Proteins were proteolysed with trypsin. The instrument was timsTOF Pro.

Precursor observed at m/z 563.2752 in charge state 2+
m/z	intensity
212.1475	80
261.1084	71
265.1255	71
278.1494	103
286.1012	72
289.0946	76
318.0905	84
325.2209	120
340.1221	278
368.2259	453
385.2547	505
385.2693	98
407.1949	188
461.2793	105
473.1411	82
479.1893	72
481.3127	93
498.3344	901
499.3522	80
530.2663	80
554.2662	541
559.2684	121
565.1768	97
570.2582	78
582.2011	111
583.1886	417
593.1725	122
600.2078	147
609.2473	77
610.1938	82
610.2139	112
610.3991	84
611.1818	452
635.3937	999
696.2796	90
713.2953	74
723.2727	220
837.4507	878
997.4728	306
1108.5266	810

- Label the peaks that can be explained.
  - 385.2547: y3 +PLR
- 498.3344: y4 +L
- 635.3937: y5 +H
- 837.4507: y7 +SD
- 997.4728: y8 +C[Carbamidomethyl]
- 289.0946: b2 +QC[Carbamidomethyl]
- 368.2259: y3-NH3
- 481.3127: y4-NH3
- 473.1411: b4-H2O
- 610.1938: b5-H2O
- 611.1818: b5-NH3
- 723.2727: b6-H2O
- 554.2662: precursor-H2O 2+
- 340.1221: internal-SDH

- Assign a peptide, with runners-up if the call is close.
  {"QC[Carbamidomethyl]SDHLPLR": 0.99}